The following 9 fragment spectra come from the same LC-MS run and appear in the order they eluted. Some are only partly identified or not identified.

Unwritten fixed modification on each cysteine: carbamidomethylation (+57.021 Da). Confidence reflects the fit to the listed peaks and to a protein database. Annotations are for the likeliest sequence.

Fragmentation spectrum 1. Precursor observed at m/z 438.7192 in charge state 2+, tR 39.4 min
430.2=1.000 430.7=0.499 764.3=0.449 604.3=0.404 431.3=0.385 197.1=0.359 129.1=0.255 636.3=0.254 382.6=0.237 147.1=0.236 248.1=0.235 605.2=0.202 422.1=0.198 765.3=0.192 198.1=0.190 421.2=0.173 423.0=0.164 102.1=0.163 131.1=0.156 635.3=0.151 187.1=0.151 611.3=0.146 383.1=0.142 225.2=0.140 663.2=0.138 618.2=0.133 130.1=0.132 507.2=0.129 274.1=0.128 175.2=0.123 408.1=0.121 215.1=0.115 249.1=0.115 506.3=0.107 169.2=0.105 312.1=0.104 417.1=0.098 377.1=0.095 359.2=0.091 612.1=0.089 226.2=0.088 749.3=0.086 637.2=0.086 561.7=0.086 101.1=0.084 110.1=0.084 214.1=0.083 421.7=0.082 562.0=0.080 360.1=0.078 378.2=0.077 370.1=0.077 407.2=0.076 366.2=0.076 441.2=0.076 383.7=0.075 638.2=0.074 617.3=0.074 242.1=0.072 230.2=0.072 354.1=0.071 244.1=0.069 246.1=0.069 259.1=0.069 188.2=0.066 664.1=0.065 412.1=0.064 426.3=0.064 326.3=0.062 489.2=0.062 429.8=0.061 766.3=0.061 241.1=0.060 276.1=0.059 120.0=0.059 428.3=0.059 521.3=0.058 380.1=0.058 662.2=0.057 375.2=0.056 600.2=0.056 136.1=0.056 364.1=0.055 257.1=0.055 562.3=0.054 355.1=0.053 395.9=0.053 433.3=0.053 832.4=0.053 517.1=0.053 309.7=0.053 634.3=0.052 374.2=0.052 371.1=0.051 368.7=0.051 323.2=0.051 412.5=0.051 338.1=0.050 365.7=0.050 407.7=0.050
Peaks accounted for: 101.1 -> a1; 129.1 -> y1-18; 147.1 -> y1; 214.1 -> a2; 225.2 -> b2-17; 230.2 -> y2-18; 242.1 -> b2; 248.1 -> y2; 354.1 -> b3-17; 359.2 -> y3-18; 377.1 -> y3; 489.2 -> y4-17; 506.3 -> y4; 611.3 -> b5-18; 617.3 -> y5-18; 635.3 -> y5
Peptide call: QLEEETK
Match probability: 0.99
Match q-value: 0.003; Stretches of unproven order: Q1-L2

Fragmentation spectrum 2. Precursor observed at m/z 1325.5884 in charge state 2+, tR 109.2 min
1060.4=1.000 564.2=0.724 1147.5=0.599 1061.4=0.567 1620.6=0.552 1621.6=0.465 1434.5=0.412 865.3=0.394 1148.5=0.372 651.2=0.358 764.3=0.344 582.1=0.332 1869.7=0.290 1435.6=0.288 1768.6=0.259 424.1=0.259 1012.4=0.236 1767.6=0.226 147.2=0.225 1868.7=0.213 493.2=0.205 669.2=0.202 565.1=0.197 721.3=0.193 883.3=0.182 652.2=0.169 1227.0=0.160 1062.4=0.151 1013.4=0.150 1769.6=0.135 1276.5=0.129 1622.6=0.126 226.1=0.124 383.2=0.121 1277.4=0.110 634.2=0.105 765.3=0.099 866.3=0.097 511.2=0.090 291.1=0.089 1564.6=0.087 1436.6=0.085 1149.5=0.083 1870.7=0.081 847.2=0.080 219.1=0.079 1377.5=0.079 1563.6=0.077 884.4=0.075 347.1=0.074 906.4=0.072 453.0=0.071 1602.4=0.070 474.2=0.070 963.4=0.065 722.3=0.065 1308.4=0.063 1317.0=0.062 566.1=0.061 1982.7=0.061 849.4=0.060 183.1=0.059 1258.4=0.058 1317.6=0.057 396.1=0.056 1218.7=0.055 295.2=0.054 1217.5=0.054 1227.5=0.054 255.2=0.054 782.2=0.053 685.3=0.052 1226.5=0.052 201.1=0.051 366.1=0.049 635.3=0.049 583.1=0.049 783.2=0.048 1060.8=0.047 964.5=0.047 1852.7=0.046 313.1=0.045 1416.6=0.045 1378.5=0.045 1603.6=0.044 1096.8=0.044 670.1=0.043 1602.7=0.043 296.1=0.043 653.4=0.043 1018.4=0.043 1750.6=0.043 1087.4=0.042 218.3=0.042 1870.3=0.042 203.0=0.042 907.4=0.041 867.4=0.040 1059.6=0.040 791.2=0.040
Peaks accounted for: 147.2 -> y1; 201.1 -> y2-17; 396.1 -> a4; 424.1 -> b4; 474.2 -> y4; 493.2 -> b5-18; 511.2 -> b5; 564.2 -> b6-18; 582.1 -> b6; 583.1 -> b6 13C; 634.2 -> y5; 635.3 -> y5 13C; 651.2 -> b7-18; 669.2 -> b7; 670.1 -> b7 13C; 721.3 -> y6; 722.3 -> y6 13C; 764.3 -> b8-18; 849.4 -> y7; 865.3 -> b9-18; 883.3 -> b9; 906.4 -> y8; 907.4 -> y8 13C; 963.4 -> y9; 964.5 -> y9 13C; 1012.4 -> b10-18; 1060.4 -> y10; 1087.4 -> b11; 1147.5 -> y11; 1148.5 -> y11 13C; 1227.0 -> y24^2+; 1258.4 -> y12-18; 1276.5 -> y12; 1277.4 -> y12 13C; 1377.5 -> y13; 1378.5 -> y13 13C; 1416.6 -> y14-18; 1434.5 -> y14; 1435.6 -> y14 13C; 1563.6 -> y15; 1564.6 -> y15 13C; 1602.7 -> y16-18; 1620.6 -> y16; 1621.6 -> y16 13C; 1750.6 -> y17-17; 1767.6 -> y17; 1768.6 -> y17 13C; 1868.7 -> y18; 1869.7 -> y18 13C
Peptide call: [-17.0265]-QSPQSASLTFGEGTESPGGQSCQQAK
Match probability: 0.99
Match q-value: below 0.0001; Protein match: FERM, ARHGEF and pleckstrin domain-containing protein 1 (Farp1, F8VPU2); Taxon: Mus musculus; Stretches of unproven order: Q1-S2, P3-Q4, Q23-A25

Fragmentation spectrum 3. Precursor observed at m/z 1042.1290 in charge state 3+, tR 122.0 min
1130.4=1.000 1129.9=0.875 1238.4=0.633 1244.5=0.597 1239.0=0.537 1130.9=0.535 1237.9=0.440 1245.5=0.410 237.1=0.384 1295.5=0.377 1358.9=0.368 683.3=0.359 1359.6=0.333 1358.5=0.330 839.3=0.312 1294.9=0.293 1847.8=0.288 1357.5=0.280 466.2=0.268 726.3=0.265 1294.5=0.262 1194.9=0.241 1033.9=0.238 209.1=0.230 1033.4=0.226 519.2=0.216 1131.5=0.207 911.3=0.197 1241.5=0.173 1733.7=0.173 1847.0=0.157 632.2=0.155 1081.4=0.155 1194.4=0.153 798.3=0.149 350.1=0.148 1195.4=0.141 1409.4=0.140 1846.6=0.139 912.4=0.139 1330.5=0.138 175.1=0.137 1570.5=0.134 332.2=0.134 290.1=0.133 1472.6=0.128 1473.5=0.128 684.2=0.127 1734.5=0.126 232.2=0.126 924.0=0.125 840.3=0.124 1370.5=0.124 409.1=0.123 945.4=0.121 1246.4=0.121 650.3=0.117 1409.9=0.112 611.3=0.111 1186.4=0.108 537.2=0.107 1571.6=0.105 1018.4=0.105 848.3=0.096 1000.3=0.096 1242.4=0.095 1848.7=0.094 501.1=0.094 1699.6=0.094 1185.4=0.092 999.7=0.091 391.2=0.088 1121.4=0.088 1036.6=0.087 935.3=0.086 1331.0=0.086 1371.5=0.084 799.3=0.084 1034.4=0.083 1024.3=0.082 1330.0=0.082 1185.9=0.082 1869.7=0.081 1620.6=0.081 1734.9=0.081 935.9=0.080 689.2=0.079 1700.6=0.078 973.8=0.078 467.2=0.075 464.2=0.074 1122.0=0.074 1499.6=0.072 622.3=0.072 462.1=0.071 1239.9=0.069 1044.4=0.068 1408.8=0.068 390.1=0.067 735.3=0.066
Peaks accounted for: 175.1 -> y1; 232.2 -> y2; 290.1 -> b3-18; 391.2 -> b4-18; 409.1 -> b4; 466.2 -> y4 or b5; 519.2 -> b6-18; 537.2 -> b6; 622.3 -> a7; 632.2 -> b7-18; 650.3 -> b7; 683.3 -> y6; 684.2 -> y6 13C; 798.3 -> y7; 799.3 -> y7 13C; 911.3 -> y8; 912.4 -> y8 13C; 935.9 -> y17^2+; 945.4 -> b10-18; 1000.3 -> y18^2+; 1024.3 -> y9; 1081.4 -> y10 or y19^2+; 1130.4 -> y20^2+; 1194.9 -> y21^2+; 1238.4 -> y22^2+; 1241.5 -> y11; 1242.4 -> y11 13C; 1294.9 -> y23^2+; 1330.0 -> y24^2+ or b25^2+; 1358.9 -> y25^2+; 1370.5 -> y12; 1371.5 -> y12 13C; 1409.4 -> y26^2+; 1499.6 -> y13; 1570.5 -> y14; 1571.6 -> y14 13C; 1699.6 -> y15; 1700.6 -> y15 13C; 1869.7 -> y17
Peptide call: GSYTGALSEPYEGLEAEECGILDGCPHGR
Match probability: 0.99
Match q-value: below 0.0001; Protein match: Latent-transforming growth factor beta-binding protein 4 (Ltbp4, Q8K4G1); Taxon: Mus musculus; Stretches of unproven order: G1-Y3, G5-A6, P10-Y11, G13-L14, C19-G20, G24-H27

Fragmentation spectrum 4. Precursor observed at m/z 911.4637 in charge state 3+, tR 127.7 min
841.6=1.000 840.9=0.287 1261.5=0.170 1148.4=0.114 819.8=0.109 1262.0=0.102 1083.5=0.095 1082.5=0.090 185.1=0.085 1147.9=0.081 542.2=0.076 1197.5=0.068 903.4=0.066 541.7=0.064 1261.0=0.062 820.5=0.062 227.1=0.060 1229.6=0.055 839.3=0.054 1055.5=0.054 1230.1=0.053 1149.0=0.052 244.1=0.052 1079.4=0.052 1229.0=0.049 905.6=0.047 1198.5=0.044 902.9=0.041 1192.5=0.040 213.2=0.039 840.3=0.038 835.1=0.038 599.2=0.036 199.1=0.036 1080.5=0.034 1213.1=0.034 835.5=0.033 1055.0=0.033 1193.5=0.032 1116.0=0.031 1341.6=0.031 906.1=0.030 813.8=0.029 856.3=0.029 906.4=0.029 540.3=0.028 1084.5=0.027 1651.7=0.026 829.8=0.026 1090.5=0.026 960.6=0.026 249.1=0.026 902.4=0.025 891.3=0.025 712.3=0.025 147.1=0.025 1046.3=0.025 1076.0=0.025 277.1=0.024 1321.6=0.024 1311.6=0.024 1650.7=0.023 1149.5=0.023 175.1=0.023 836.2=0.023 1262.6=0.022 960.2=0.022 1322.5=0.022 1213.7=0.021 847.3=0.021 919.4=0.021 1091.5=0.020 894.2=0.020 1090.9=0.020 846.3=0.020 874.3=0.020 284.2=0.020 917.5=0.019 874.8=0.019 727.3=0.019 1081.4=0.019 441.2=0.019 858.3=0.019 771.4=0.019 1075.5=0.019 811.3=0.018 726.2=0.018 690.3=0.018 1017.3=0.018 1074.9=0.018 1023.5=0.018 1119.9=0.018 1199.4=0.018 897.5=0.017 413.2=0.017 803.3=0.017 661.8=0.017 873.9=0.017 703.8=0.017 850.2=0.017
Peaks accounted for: 147.1 -> y1; 227.1 -> y2-17; 244.1 -> y2; 249.1 -> a2; 277.1 -> b2; 540.3 -> b8^2+; 541.7 -> y9^2+; 819.8 -> y20^3+; 856.3 -> y7; 891.3 -> y15^2+; 1079.4 -> b8; 1080.5 -> b8 13C; 1082.5 -> y9; 1090.5 -> y18^2+; 1192.5 -> b9; 1193.5 -> b9 13C; 1197.5 -> y10; 1198.5 -> y10 13C; 1321.6 -> b10; 1322.5 -> b10 13C; 1650.7 -> b13; 1651.7 -> b13 13C
Peptide call: YLYLHFNQIETLDPESFQHLPK
Match probability: 0.99
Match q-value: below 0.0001; Protein match: Peroxidasin (Pxdn, D3Z5M7); Taxon: Mus musculus; Stretches of unproven order: Y1-L2, Y3-L4, H5-N7, T11-L12, P14-E15, S16-L20

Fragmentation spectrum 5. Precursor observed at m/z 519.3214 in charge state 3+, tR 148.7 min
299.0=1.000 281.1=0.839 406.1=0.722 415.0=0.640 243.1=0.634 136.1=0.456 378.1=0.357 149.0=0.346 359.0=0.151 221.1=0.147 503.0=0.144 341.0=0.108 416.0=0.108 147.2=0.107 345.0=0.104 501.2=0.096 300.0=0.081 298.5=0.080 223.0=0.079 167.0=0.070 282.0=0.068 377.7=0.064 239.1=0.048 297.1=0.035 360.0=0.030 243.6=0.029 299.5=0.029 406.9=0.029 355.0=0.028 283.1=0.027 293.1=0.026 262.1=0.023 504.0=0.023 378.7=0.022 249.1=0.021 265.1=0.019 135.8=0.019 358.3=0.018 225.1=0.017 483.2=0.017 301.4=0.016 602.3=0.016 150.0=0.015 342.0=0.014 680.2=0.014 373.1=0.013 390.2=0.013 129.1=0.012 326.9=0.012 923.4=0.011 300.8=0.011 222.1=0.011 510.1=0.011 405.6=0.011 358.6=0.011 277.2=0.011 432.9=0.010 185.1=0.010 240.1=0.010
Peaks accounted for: 147.2 -> y1; 167.0 -> y3^2+; 239.1 -> b3-18; 378.1 -> b8^2+
Peptide call: ANALLALSSLAVVVSK
Match probability: 0.45
Other contenders: another sequence or form, 0.55

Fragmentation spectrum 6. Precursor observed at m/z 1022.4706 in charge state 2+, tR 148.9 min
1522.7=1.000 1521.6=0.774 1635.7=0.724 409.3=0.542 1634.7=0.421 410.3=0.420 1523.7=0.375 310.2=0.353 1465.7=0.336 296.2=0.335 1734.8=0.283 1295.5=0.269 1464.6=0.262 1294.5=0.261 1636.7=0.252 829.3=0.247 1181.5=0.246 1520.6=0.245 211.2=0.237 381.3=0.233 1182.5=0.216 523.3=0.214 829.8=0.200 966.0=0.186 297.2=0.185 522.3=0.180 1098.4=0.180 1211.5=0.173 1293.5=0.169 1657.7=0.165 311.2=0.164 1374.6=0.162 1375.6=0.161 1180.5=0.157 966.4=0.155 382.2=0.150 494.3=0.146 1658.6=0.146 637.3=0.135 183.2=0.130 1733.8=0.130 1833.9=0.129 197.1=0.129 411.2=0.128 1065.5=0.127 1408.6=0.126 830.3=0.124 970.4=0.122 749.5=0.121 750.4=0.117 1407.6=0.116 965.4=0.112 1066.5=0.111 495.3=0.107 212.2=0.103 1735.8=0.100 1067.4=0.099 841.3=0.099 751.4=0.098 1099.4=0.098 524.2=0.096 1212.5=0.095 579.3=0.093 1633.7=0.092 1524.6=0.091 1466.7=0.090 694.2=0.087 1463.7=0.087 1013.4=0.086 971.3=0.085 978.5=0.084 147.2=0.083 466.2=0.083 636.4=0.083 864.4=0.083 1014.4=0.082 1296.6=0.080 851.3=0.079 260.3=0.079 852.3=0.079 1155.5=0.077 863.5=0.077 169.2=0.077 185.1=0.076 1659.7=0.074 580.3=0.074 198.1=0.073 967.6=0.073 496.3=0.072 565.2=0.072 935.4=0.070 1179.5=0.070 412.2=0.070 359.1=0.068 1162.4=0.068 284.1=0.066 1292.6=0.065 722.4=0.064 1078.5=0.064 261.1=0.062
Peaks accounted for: 185.1 -> b2; 359.1 -> a4; 466.2 -> b5-18; 523.3 -> b6-18; 524.2 -> b6-18 13C; 565.2 -> y4; 694.2 -> y5; 829.3 -> y13^2+; 841.3 -> y6; 966.0 -> y16^2+; 970.4 -> y7; 971.3 -> y7 13C; 1013.4 -> prec-18^2+; 1098.4 -> y8; 1099.4 -> y8 13C; 1211.5 -> y9; 1212.5 -> y9 13C; 1374.6 -> y10; 1375.6 -> y10 13C; 1657.7 -> y13; 1658.6 -> y13 13C
Peptide call: LADSPGEYLQEFEENFR
Match probability: 0.90
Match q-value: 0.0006; Protein match: PR domain-containing protein 11 (Prdm11, A0A5F8MPE3); Taxon: Mus musculus; Stretches of unproven order: D3-S4, P5-E7, E14-R17

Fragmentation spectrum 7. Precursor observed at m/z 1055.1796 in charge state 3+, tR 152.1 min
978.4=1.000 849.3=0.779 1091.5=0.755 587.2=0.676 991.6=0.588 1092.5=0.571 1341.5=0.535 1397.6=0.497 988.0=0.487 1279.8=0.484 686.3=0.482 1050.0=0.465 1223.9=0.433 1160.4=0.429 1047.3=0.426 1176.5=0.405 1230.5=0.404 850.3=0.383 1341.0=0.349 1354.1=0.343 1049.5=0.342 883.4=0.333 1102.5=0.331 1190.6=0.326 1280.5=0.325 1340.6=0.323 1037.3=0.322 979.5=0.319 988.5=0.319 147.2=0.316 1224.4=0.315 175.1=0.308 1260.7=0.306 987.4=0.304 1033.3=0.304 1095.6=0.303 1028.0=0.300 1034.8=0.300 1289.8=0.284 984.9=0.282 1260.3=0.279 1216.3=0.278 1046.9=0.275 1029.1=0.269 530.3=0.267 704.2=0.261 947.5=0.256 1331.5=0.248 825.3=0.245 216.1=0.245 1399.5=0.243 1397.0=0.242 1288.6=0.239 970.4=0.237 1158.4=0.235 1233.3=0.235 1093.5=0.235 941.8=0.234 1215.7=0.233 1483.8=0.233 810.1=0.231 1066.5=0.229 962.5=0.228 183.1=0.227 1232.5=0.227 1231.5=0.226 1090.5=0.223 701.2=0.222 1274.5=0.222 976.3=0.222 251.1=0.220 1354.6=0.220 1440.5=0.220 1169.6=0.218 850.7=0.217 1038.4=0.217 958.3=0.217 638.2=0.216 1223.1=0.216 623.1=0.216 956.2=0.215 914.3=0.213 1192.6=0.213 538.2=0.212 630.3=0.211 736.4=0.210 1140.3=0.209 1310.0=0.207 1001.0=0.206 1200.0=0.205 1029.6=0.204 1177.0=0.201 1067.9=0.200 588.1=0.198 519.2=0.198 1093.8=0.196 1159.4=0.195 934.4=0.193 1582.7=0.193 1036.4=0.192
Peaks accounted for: 175.1 -> y1; 251.1 -> b2; 530.3 -> y4; 538.2 -> a4; 587.2 -> y5; 588.1 -> y5 13C; 623.1 -> b5; 686.3 -> y6; 736.4 -> b6; 849.3 -> y7; 850.3 -> y7 13C; 883.4 -> b7; 914.3 -> b16^2+; 978.4 -> y8; 979.5 -> y8 13C; 987.4 -> b17^2+; 1028.0 -> b18-18^2+; 1037.3 -> b18^2+; 1049.5 -> prec-18^3+; 1091.5 -> y9; 1092.5 -> y9 13C; 1093.8 -> b19^2+; 1158.4 -> b20^2+; 1190.6 -> y10; 1230.5 -> b10; 1231.5 -> b10 13C; 1440.5 -> b12; 1582.7 -> b14
Peptide call: IHEWGLFAM[+15.9949]EPIAADEM[+15.9949]VIEYVGQNIR
Match probability: 0.99
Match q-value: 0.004; Stretches of unproven order: I1-H2, E3-G5, A8-E10, P11-I12, D15-E16, Q24-I26

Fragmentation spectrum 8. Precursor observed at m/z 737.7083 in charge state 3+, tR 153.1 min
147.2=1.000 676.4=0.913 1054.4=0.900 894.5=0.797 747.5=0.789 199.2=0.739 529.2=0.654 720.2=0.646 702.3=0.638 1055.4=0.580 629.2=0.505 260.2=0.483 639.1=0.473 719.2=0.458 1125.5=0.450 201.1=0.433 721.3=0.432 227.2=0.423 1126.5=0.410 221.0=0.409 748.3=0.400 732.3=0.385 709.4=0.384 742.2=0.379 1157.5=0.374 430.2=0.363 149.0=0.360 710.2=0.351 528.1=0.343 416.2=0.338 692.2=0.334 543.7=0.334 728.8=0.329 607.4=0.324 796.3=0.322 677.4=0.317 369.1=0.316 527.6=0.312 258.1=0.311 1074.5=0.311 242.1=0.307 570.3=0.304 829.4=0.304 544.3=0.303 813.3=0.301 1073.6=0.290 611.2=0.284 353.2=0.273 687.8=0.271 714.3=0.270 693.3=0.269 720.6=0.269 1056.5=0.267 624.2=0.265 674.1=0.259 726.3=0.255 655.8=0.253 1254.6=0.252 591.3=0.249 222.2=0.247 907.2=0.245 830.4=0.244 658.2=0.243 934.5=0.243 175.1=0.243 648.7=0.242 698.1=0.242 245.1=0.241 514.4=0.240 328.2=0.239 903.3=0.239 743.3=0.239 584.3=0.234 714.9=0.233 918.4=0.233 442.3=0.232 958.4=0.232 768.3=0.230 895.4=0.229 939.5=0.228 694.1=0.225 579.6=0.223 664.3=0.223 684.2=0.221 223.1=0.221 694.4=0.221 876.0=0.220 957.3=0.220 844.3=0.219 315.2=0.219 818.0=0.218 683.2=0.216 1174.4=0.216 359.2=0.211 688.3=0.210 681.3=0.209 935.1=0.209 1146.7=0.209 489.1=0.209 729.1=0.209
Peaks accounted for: 147.2 -> y1; 199.2 -> a2; 227.2 -> b2; 242.1 -> y2-18; 260.2 -> y2; 353.2 -> b4-18; 359.2 -> y3; 430.2 -> y4; 529.2 -> y5; 543.7 -> b10^2+; 611.2 -> b6-18; 629.2 -> b6; 676.4 -> y6; 677.4 -> y6 13C; 692.2 -> y12^2+; 714.3 -> a7; 747.5 -> y7; 748.3 -> y7 13C; 768.3 -> b14^2+; 829.4 -> b8; 894.5 -> y8; 895.4 -> y8 13C; 939.5 -> b9-18; 957.3 -> b9; 1054.4 -> y9; 1055.4 -> y9 13C; 1125.5 -> y10; 1157.5 -> b11; 1254.6 -> y11
Peptide call: ILGSEELSQEACM[+15.9949]AFVAVLK
Match probability: 0.99
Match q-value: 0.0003; Protein match: Unconventional myosin-VIIa (Myo7a, P97479); Taxon: Mus musculus; Stretches of unproven order: G3-E6, L7-S8

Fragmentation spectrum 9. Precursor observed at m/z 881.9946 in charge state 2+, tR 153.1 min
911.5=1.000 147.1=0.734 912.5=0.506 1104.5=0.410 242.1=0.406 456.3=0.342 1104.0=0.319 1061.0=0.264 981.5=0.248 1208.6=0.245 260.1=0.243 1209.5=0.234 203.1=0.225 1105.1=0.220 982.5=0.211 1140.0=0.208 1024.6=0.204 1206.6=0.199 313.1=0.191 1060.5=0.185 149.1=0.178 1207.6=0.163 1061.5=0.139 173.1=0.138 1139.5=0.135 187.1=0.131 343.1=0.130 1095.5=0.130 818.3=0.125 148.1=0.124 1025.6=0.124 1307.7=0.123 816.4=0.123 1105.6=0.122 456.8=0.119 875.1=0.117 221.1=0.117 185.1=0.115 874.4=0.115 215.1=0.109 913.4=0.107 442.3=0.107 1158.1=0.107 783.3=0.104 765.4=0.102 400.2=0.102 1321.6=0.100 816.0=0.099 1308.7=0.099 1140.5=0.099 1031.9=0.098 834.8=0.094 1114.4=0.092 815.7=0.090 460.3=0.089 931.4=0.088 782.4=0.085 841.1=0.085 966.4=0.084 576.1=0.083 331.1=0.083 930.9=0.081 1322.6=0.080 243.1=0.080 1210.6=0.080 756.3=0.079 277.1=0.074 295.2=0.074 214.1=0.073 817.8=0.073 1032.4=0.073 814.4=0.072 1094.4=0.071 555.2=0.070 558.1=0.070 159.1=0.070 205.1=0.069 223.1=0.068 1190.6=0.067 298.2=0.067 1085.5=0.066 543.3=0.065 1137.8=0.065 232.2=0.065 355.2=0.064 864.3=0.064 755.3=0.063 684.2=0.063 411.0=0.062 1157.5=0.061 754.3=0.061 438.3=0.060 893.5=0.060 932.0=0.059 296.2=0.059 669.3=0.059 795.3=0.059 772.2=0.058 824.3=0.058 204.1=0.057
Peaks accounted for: 147.1 -> y1; 187.1 -> a2; 215.1 -> b2; 343.1 -> b4; 438.3 -> b5-18; 456.3 -> b5; 555.2 -> b6; 669.3 -> b7; 765.4 -> b8-17; 782.4 -> b8; 795.3 -> y6; 981.5 -> y8; 1094.4 -> y9; 1190.6 -> y10-18; 1208.6 -> y10; 1209.5 -> y10 13C; 1307.7 -> y11; 1308.7 -> y11 13C
Peptide call: LTAGLVNIVSFDLLCK
Match probability: 0.95
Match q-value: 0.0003; Protein match: SWI/SNF-related matrix-associated actin-dependent regulator of chromatin subfamily A-like protein 1 (Smarcal1, Q8BJL0); Taxon: Mus musculus; Stretches of unproven order: L1-T2, A3-G4, V9-S10, F11-C15

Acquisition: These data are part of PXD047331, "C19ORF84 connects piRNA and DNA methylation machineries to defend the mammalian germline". Organism(s): Mus musculus. HA immunoprecipitation, on-bead/in-solution tryptic digestion, StageTip cleanup; 50 cm EASY-Spray C18, 190 min gradient on Ultimate 3000 coupled to Orbitrap Fusion Lumos, HCD with ion trap MS2. The proteins had been digested by trypsin. Run on Orbitrap Fusion Lumos, fragmented with HCD. MS2 resolution: low (0.5 m/z tolerance).